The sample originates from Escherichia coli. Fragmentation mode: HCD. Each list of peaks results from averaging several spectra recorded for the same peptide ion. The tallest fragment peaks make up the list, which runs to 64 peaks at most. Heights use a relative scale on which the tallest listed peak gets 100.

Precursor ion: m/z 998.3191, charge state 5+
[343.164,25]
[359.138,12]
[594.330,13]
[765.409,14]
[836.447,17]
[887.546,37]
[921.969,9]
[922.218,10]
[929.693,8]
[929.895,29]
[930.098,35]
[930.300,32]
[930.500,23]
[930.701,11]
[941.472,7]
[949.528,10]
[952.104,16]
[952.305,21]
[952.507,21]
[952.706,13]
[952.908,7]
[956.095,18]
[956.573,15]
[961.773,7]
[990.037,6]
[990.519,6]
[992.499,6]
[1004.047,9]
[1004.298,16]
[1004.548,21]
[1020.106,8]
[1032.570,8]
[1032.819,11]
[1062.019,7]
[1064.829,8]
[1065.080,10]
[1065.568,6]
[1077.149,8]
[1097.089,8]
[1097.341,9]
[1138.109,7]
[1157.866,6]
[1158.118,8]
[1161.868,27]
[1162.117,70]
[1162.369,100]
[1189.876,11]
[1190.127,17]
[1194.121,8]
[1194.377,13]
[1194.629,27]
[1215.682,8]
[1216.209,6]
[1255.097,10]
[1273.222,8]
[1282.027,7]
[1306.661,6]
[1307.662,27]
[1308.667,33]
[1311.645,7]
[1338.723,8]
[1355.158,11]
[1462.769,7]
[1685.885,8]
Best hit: N(+0.98)VEPYEELGLAEDKFTHDQLIDFMLQHPILINRPIVVTPQGTR (0.50); NVEPYEELGLAEDKFTHDQLIDFMLQHPILIN(+0.98)RPIVVTPQGTR (0.05)
Same sequence; the site is what is uncertain.
Fragment matches, assuming the first: 887.546 = y16^2; 956.095 = y17^2; 1020.106 = y18^2; 1215.682 = y21^2; 1273.222 = y22^2; 929.693 = y40^5; 1307.662 = b33^3; 929.895 = y40^5 13C; 930.098 = y40^5 13C2; 930.300 = y40^5 13C3